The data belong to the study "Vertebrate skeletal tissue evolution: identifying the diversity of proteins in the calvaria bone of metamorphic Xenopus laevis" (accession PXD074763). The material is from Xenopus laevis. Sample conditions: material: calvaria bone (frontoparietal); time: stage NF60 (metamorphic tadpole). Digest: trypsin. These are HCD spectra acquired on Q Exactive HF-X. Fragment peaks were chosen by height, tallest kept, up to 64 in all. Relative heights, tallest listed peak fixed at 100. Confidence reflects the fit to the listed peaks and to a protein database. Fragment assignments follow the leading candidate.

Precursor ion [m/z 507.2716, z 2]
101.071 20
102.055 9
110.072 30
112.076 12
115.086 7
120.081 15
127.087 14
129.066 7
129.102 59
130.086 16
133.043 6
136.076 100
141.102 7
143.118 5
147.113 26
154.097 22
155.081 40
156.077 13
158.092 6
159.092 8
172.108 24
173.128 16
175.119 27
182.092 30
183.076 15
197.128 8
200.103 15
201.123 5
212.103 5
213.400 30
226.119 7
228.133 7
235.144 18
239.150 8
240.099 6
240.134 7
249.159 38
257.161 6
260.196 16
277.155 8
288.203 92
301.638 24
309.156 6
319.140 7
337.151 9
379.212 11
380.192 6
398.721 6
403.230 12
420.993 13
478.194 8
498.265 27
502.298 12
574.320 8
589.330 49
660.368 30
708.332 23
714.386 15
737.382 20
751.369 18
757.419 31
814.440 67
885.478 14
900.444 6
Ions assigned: 175.12 y1; 288.20 y2; 403.23 y3; 502.30 y4; 589.33 y5; 660.37 y6; 757.42 y7; 379.21 y7(2+); 814.44 y8; 885.48 y9; 200.10 b2; 158.09 y1-17; 398.72 y8-18(2+); 182.09 b2-18; 183.08 b2-17; 240.10 b3-17; 337.15 b4-17; 708.33 b8-18; 101.07 a1; 172.11 a2; 498.27 precursor-18(2+); 127.09 int GP-28; 129.07 int AG; 155.08 int GP; 226.12 int AGP
Best match: QAGPASVDLR (confidence 99%)
Molecular formula: C42H72N14O15
Calculated monoisotopic mass: 1012.5302 Da
Measured neutral mass: 1012.529 Da
Order not fixed by the main ion series: none